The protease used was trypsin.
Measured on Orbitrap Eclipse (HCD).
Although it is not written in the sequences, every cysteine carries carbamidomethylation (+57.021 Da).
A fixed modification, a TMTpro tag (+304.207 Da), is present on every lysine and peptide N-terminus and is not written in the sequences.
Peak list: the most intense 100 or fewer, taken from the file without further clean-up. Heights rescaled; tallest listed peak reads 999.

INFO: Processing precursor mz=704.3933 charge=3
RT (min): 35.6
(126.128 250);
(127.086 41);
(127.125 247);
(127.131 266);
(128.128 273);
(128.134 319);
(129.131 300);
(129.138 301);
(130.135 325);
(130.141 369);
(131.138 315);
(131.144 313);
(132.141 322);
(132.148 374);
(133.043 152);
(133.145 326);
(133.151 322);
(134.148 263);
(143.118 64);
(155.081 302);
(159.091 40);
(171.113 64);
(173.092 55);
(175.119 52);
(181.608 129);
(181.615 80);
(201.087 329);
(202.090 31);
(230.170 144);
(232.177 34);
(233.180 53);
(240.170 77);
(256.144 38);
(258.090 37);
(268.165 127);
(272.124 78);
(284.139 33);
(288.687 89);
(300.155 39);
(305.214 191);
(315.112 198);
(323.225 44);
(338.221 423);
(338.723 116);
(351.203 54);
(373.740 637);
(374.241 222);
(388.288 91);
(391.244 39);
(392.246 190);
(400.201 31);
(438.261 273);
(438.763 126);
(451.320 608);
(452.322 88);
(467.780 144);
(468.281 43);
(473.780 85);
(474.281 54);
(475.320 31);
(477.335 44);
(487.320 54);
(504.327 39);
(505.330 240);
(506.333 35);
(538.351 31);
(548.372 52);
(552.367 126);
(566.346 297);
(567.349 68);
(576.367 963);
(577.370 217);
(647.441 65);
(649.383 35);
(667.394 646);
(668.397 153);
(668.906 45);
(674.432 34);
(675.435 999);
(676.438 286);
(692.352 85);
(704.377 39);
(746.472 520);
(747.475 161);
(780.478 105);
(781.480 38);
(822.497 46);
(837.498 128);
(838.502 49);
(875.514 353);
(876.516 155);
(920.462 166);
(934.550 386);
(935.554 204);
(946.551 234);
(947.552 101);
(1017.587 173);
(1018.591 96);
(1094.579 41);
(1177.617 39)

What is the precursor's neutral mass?
The m/z less the proton mass (1.00728), all multiplied by 3, is 2110.158 Da.

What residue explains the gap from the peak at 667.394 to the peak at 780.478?
Between the peaks lies a gap of 113.084, matching leucine or isoleucine (L/I), for which the residue mass is 113.084.

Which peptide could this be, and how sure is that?
SIAVAEAACPGITDK (secure)

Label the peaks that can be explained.
675.44 -> b4, 576.37 -> b3, 667.39 -> y3, 451.32 -> y1, 746.47 -> b5, 934.55 -> y6, 132.15 -> tag reporter, 130.14 -> tag reporter, 875.51 -> b6, 201.09 -> internal AE, 133.15 -> tag reporter, 130.14 -> tag reporter, 133.15 -> tag reporter, 132.14 -> tag reporter, 128.13 -> tag reporter, 131.14 -> tag reporter, 131.14 -> tag reporter, 155.08 -> internal PG, 129.14 -> tag reporter, 129.13 -> tag reporter, 566.35 -> y2, 676.44 -> b4 iso1, 128.13 -> tag reporter, 127.13 -> tag reporter, 134.15 -> tag reporter, 126.13 -> tag reporter, 127.13 -> tag reporter, 505.33 -> b2, 946.55 -> b7, 577.37 -> b3 iso1, 935.55 -> y6 iso1, 315.11 -> internal CPG, 305.21 -> cleaved tag, 392.25 -> b1, 1017.59 -> b8, 747.48 -> b5 iso1, 876.52 -> b6 iso1, 668.40 -> y3 iso1, 133.04 -> imm(C(cam)), 467.78 -> y6++, 837.50 -> y5, 268.17 -> internal PGI, 780.48 -> y4, 947.55 -> b7 iso1, 1018.59 -> b8 iso1, 452.32 -> y1 iso1, 272.12 -> internal AEA, 567.35 -> y2 iso1, 647.44 -> a4, 143.12 -> internal AV-CO, 171.11 -> internal AV, 173.09 -> internal AE-CO, 487.32 -> b2-H2O, 548.37 -> a3, 838.50 -> y5 iso1, 477.34 -> a2, 468.28 -> y6++ iso1, 1094.58 -> y7, 127.09 -> internal PG-CO, 1177.62 -> b9, 300.16 -> internal VAE, 781.48 -> y4 iso1, 258.09 -> internal CP, 649.38 -> y3-H2O, 506.33 -> b2 iso1, 202.09 -> internal AE iso1

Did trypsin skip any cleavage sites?
Zero.